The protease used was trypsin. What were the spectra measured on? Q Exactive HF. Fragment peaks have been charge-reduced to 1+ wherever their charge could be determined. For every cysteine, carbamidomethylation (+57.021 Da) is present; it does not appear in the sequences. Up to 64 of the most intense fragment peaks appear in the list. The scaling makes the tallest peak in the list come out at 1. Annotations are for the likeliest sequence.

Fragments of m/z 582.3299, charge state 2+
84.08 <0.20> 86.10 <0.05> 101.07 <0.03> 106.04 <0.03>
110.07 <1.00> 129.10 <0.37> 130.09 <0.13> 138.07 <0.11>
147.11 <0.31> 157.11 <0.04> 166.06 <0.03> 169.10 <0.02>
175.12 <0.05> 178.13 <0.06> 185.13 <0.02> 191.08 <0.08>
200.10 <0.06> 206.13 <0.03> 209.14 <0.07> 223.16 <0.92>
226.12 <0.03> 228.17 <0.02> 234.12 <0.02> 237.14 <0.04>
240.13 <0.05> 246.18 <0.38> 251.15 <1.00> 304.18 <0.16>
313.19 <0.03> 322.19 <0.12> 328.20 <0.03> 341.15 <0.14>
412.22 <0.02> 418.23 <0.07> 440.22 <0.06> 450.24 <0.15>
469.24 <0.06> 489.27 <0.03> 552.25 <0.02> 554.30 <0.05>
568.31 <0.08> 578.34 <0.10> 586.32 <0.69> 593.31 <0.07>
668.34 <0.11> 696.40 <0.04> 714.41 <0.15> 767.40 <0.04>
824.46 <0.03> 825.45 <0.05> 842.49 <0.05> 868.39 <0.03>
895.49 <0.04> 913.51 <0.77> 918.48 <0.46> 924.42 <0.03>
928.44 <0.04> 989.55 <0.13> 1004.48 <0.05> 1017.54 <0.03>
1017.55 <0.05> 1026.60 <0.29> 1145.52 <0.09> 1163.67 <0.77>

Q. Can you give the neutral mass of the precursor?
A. 1162.645 Da. Working: subtract the proton mass 1.00728 from the m/z, then multiply by 2.

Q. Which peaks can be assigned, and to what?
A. y1 147.11, y2 246.18, y4 418.23, y5 489.27, y6 586.32, y7 714.41, y9 913.51, y10 1026.60, b2 251.15, b3 322.19, b4 450.24, b5 578.34, b9 918.48, b10 1017.55, y1-18 129.10, y1-17 130.09, y2-18 228.17, y6-18 568.31, y8-18 824.46, y8-17 825.45, y9-18 895.49, b3-18 304.18, a2 223.16, a10 989.55, internal PA 169.10, internal LA 185.13, internal AQ 200.10, internal PAG 226.12, internal LAQ 313.19, internal AQK 328.20, internal PAGD 341.15, internal PAGDV 440.22, imm. K-17 84.08, imm. L/I 86.10, imm. Q 101.07, imm. H 110.07

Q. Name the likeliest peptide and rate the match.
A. HLAQKPAGDVK, very strong

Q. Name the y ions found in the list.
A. y1, y2, y4, y5, y6, y7, y9 and y10.

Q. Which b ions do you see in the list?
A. b2, b3, b4, b5, b9 and b10.

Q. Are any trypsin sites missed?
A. None were missed.

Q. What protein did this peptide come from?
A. DNA-binding protein (SRIMR7_14900, A0ABY3Z4P8), residues 85 to 95.